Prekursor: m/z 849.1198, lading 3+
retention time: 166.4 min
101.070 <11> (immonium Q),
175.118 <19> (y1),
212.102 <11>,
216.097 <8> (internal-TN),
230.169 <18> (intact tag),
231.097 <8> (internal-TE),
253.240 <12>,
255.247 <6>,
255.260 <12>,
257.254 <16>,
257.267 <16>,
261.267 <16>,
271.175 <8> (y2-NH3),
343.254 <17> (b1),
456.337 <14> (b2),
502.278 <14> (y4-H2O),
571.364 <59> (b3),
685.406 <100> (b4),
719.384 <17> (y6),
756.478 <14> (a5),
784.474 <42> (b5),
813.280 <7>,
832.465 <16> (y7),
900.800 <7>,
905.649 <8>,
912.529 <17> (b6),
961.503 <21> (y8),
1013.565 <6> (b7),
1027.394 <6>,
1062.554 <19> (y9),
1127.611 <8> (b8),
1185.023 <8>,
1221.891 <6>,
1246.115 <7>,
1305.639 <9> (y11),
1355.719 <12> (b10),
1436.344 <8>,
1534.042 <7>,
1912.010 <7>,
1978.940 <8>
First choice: (tmt)-LIDNVQTNLDQTELAQTMLR 99%
Molecular formula: C105[13C]4H186N29[15N]O37S; Monoisotopic mass: 2544.3420 Da; Precursor error: -1.8 ppm; Explained intensity: 73%; Bonds covered: 15 of 19; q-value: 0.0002; Protein: p24 family protein gamma-2 (MGAL_10B015914, A0A8B6CDR8); Protein's organism: Mytilus galloprovincialis

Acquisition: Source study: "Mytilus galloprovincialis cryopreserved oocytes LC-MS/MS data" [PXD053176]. Organism: Mytilus galloprovincialis. The sample: material: oocytes; multiplexed conditions: seawater control, DMSO 1.5 M, ethylene glycol 1.5 M, each cryoprotectant with flash freezing or monitored slow freezing; fraction: 5. Protease: trypsin. Spectra were acquired on LTQ Orbitrap Elite.